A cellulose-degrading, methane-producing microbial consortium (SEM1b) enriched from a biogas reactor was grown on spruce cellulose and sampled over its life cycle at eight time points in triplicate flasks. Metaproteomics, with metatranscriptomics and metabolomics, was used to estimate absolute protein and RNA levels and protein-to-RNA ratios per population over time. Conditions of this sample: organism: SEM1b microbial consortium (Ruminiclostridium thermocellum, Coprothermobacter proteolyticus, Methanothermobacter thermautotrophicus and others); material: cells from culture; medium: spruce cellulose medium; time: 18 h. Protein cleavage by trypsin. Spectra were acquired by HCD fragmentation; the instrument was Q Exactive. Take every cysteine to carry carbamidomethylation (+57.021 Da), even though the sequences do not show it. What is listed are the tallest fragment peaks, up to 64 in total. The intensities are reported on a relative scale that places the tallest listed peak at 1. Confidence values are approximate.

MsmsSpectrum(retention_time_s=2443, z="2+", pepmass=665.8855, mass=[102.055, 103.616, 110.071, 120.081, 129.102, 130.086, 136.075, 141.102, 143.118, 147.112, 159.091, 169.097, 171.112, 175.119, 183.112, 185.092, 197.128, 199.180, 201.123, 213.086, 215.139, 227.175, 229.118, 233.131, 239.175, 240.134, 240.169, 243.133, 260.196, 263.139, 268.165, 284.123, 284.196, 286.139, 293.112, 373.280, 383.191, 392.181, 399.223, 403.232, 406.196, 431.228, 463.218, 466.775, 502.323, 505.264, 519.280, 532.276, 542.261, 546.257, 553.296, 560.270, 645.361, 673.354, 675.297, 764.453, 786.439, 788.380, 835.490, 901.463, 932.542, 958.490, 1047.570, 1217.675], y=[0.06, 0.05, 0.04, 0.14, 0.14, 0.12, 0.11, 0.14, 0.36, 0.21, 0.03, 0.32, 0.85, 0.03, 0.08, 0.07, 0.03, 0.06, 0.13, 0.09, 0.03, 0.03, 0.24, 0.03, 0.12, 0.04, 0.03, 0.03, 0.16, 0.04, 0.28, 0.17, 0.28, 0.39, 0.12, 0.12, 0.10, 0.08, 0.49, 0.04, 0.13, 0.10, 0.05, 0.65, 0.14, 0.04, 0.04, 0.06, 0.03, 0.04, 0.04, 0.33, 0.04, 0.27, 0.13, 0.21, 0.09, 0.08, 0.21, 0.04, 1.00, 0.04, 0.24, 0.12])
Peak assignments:
imm. E: 102.055
y1-H2O: 129.102
y1-NH3: 130.086
imm. Y: 136.075
int PA-CO: 141.102
a2: 143.118
y1: 147.112
int PA: 169.097
b2: 171.112
int DP-CO: 185.092
int IL-CO: 199.180
int LD-CO: 201.123
int DP: 213.086
int EI-CO: 215.139
int IL: 227.175
int LD: 229.118
int EI: 243.133
y2: 260.196
int VY: 263.139
int PAV: 268.165
int DPA: 284.123
b3: 284.196
int GLD: 286.139
int YE: 293.112
y3: 373.280
int GLDP: 383.191
int VYE: 392.181
b4: 399.223
int YEI: 406.196
int PAVY: 431.228
int AVYE: 463.218
y8++: 466.775
y4: 502.323
int VYEI: 505.264
int YEIL: 519.280
int PAVYE: 560.270
int PAVYEI: 673.354
y6: 764.453
y7: 835.490
y8: 932.542
b9: 958.490
y9: 1047.570
y11: 1217.675
Top candidate: LGLDPAVYEILK
How sure: 99%
Monoisotopic mass: 1329.7544 Da; Precursor mass error: +1.5 ppm; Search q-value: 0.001; Protein match: Glutamate dehydrogenase (SAMN05660923_00117, A0A1H2QD09); Taxon: Tepidimicrobium xylanilyticum; Peptide ends: one end was not made by the enzyme